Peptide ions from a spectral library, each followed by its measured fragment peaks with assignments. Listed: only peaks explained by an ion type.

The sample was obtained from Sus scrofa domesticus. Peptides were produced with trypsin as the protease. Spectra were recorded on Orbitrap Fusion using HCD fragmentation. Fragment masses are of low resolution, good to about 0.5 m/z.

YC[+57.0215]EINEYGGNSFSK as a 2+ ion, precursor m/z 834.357
147.07 17 y_1
296.13 24 a_2
307.11 28 b_2-NH3
324.02 100 b_2
381.29 20 y_3
453.11 88 b_3
454.04 24 b_3 isotope
468.27 27 y_4
582.32 11 y_5
639.32 23 y_6
696.38 93 y_7
697.32 21 y_7 isotope
859.36 72 y_8
860.43 38 y_8 isotope
988.47 27 y_9
1085.43 22 y_10-NH3
1102.45 73 y_10
1103.48 43 y_10 isotope
1215.53 30 y_11
1216.64 13 y_11 isotope
1344.61 32 y_12
1345.72 27 y_12 isotope
Match probability: 0.99